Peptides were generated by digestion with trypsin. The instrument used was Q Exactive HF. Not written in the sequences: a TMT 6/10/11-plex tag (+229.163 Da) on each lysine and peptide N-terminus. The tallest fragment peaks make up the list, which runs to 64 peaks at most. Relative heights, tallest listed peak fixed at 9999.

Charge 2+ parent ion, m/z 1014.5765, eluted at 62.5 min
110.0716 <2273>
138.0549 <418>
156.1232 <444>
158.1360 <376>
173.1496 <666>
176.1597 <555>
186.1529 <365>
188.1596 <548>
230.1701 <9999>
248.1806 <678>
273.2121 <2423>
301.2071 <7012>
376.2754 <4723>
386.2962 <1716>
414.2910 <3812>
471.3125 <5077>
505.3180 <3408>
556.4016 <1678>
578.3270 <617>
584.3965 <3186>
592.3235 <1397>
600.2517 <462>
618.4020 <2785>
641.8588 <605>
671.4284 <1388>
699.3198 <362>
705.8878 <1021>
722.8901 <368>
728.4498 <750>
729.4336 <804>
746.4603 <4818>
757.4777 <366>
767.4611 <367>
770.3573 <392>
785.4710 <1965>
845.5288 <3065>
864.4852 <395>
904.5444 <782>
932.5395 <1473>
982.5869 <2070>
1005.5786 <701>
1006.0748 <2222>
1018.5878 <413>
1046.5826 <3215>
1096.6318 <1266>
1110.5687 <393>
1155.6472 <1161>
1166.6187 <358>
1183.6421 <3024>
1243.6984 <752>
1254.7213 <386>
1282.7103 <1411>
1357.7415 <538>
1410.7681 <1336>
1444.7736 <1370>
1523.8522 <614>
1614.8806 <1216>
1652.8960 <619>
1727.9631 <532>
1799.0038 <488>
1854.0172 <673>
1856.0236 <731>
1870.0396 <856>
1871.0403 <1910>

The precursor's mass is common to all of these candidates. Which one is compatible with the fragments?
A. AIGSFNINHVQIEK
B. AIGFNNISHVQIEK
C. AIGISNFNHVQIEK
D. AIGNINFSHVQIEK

Chosen: C (AIGISNFNHVQIEK). b and y ions matched in the spectrum: 23 for A, 21 for B, 30 for C and 21 for D.

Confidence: 0.99
Annotation:
230.17 → whole tag
301.21 → b1
471.31 → b3
746.46 → y4
376.28 → y1
414.29 → b2
505.32 → y2
1046.58 → b8
584.40 → b4
845.53 → y5
1183.64 → b9
618.40 → y3
273.21 → a1
110.07 → immonium H
1006.07 → prec-NH3^2+
982.59 → y6
785.47 → b6
386.30 → a2
556.40 → a4
932.54 → b7
1282.71 → b10
592.32 → b9^2+
671.43 → b5
1444.77 → y10
1410.77 → b11
1096.63 → y7
1614.88 → y12
1155.65 → a9
705.89 → b11^2+
729.43 → y4-NH3
904.54 → a7
1243.70 → y8
728.45 → y4-H2O
1005.58 → prec-H2O^2+
1652.90 → b13
1523.85 → b12
641.86 → b10^2+
1357.74 → y9
1727.96 → y13
1018.59 → a8
864.49 → y13^2+
1254.72 → a10
722.89 → y10^2+
767.46 → b6-H2O
757.48 → a6
1166.62 → b9-NH3